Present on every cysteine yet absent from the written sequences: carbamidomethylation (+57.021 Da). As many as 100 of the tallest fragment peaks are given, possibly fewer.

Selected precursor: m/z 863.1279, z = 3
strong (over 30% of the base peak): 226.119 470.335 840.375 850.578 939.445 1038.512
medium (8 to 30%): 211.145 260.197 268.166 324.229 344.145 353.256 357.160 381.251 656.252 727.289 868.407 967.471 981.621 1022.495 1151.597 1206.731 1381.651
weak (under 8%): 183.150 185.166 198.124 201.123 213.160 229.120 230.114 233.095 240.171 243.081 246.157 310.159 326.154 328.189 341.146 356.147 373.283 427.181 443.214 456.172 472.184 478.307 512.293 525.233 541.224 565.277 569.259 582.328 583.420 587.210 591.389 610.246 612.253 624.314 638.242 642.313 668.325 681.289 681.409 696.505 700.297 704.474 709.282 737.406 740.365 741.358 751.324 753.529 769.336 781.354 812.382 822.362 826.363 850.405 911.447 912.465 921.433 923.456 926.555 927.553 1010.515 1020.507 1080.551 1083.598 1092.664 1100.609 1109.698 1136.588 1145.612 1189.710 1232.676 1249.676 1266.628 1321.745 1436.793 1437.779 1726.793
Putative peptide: APEEGGADIVVIDDPQMPGLIPLIK
Match probability: 98%
Also possible: n/a
Modified residues: none
Mass error: +0.1 ppm
Bond coverage: 18 of 24
From protein: Glycosyl transferase family 1 domain-containing protein (SMACR_05699, A0A8S8ZNX9)
Residues: 498-522
Protein's organism: Sordaria macrospora
Neutral mass: 2586.362 Da
Order not shown by the fragments: A1-E3, A7-D8, P15-Q16, I24-K25
What each peak is: 260.197 y(2), 373.283 y(3), 470.335 y(4), 583.420 y(5), 696.505 y(6), 753.529 y(7), 850.578 y(8), 981.621 y(9), 1206.731 y(11), 1321.745 y(12), 1436.793 y(13), 1145.612 y(22)(2+), 427.181 b(4), 541.224 b(6), 727.289 b(8), 840.375 b(9), 939.445 b(10), 1038.512 b(11), 1151.597 b(12), 1266.628 b(13), 1381.651 b(14), 1092.664 y(10)-NH3, 1189.710 y(11)-NH3, 1249.676 y(24)-H2O(2+), 709.282 b(8)-H2O, 822.362 b(9)-H2O, 921.433 b(10)-H2O, 1020.507 b(11)-H2O, 812.382 a(9), 911.447 a(10), 1010.515 a(11), 183.150 IP-CO internal, 185.166 IV-CO internal, 198.124 PQ-CO internal, 201.123 DI-CO internal, 211.145 IP internal, 213.160 IV internal, 226.119 PQ internal, 229.120 DI internal, 268.166 PGL internal, 324.229 LIP internal, 328.189 DIV internal, 341.146 DPQ internal, 344.145 IDD internal, 356.147 PEE internal, 357.160 PQM internal, 381.251 PGLI internal, 443.214 VIDD internal, 456.172 DDPQ internal, 472.184 DPQM internal, 478.307 PGLIP internal, 591.389 PGLIPL internal

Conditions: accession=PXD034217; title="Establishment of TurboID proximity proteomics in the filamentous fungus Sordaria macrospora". The sample was obtained from Sordaria macrospora. Recorded for this sample: material: mycelium; medium: Sordaria Westergaard's medium with 50 nM biotin and 40 mg/L arginine; time: 4 days growth; treatment: biotin boost 10 µM, 30 min; extract: biotin affinity purification (Strep-Tactin). Protein digestion was performed with trypsin. The instrument was Q Exactive HF. Multiply charged fragments may be listed at their singly charged m/z, since the data were charge-deconvoluted.